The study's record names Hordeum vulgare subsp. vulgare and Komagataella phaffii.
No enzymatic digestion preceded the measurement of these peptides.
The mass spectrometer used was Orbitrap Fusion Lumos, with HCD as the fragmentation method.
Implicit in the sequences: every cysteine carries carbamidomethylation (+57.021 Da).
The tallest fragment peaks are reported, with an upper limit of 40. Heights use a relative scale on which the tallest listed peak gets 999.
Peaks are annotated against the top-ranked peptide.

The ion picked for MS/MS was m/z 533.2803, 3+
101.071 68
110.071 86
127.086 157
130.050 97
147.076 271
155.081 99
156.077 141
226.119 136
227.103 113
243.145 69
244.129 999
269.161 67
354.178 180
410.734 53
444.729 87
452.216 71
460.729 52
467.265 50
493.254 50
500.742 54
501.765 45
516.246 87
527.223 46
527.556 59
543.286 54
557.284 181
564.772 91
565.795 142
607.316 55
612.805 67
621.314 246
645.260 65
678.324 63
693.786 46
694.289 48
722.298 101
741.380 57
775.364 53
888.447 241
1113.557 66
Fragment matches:
m/z 147.076: y1 +Q
m/z 244.129: y2 +P
m/z 741.380: b6
m/z 888.447: b7 +F
m/z 444.729: b7²⁺
m/z 493.254: b8²⁺ +P
m/z 1113.557: b9 +Q
m/z 557.284: b9²⁺
m/z 621.314: b10²⁺ +Q
m/z 130.050: y1-NH3
m/z 226.119: y2-H2O
m/z 227.103: y2-NH3
m/z 467.265: y4-H2O
m/z 612.805: b10-NH3²⁺
m/z 354.178: internal-PQQ
m/z 775.364: internal-PHQHQF
m/z 101.071: immonium Q
m/z 110.071: immonium H
Possible sequences:
  LPHQHQFPQQLPQ, 0.99
Modified residues: none
Formula: C73H108N22O19
Precursor mass error: +1.9 ppm
Backbone bonds with an ion: 7 of 12
Protein's organism: Hordeum vulgare
Precursor neutral mass: 1596.819 Da
Residues the ladder does not order: L1-Q6